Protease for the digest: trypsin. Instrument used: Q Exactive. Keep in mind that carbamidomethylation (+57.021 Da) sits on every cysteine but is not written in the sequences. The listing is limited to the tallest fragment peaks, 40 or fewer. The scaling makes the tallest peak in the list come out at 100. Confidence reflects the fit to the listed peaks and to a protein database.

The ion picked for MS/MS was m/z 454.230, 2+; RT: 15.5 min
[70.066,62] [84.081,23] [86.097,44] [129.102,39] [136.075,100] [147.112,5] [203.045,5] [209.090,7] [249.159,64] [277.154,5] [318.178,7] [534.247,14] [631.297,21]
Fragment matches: 70.07 [imm. P], 84.08 [imm. K-NH3], 86.10 [imm. L/I], 129.10 [y1-H2O], 136.08 [imm. Y], 147.11 [y1], 249.16 [a2], 277.15 [b2], 318.18 [y3], 534.25 [y5], 631.30 [y6]
Interpretation: YLPTDNGK, high
Formula: C40H62N10O14
Calculated monoisotopic mass: 906.4447 Da
Matched intensity: 97%
Order not shown by the fragments: Y1-L2, T4-D5, N6-G7